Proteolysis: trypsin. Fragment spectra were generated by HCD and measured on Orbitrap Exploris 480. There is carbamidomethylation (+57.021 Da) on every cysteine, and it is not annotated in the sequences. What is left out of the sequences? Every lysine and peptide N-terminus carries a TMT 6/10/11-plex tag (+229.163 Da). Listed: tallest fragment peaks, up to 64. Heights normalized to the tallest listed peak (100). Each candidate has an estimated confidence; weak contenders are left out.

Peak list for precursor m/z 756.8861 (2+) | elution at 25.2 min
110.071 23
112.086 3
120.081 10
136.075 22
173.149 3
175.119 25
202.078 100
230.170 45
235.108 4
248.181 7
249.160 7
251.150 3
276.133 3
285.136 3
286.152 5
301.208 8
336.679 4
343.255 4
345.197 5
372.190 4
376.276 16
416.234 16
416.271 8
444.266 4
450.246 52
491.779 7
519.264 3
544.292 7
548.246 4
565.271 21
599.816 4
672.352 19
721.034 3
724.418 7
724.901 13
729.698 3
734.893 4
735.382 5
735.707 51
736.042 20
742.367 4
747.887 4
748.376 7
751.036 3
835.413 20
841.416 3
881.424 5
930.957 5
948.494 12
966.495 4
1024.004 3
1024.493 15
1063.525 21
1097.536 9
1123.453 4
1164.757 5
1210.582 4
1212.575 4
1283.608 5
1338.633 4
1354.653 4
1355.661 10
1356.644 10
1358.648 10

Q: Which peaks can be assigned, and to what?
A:
112.086 immonium R-NH3
120.081 immonium F
136.075 immonium Y
175.119 y1
230.170 whole tag
286.152 y2-NH3
301.208 b1
416.234 b2
450.246 y3
544.292 b3
548.246 y4-NH3
565.271 y4
672.352 b4
747.887 prec-H2O++
748.376 prec-NH3++
835.413 b5
841.416 y6
948.494 b6
1063.525 b7
1097.536 y8
1210.582 b8

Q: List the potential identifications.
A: {"ADQQYIN(+0.98)FQR": "99%"}

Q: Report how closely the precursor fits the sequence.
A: Calculated m/z 756.8858 implies an error of +0.3 ppm.

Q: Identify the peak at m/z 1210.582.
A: It is b8 at m/z 1210.582: the first 8 residues (ADQQYINF), charge 1+.

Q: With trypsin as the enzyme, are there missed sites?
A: It has none.

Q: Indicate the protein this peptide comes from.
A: LemA family protein (AOB46_18315, A0A0N0ZTK9, Chryseobacterium indologenes), residues 131 to 140 (shared; other genes: 4).